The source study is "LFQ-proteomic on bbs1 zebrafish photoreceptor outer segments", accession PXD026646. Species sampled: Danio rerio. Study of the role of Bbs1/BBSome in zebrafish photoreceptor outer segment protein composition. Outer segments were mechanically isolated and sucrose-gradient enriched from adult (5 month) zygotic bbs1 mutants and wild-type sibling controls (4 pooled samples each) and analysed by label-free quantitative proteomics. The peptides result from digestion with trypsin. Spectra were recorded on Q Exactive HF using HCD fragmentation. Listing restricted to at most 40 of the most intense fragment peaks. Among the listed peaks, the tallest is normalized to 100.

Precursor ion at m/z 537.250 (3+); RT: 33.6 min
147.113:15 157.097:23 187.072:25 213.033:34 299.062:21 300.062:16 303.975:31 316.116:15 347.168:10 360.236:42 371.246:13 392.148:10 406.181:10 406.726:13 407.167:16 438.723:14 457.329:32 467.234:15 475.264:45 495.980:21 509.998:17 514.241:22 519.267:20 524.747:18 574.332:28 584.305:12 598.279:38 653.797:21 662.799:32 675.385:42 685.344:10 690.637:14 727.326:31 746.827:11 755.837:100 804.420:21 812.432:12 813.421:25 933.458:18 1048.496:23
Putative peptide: VGEEFDEETVDGRK - 99%
Calculated monoisotopic mass: 1608.7267 Da
Bonds covered: 12 of 13
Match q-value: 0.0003
Species: Danio rerio
Precursor neutral mass: 1608.728 Da
Stretches of unproven order: G12-R13
Labelled peaks: 147.113 = y1, 157.097 = b2, 187.072 = internal GE, 316.116 = internal GEE, 360.236 = y3, 392.148 = internal EFD, 467.234 = y8++, 475.264 = y4, 524.747 = y9++, 574.332 = y5, 598.279 = y10++, 653.797 = y11-H2O++, 662.799 = y11++, 675.385 = y6, 727.326 = y12++, 746.827 = y13-H2O++, 755.837 = y13++, 804.420 = y7, 933.458 = y8, 1048.496 = y9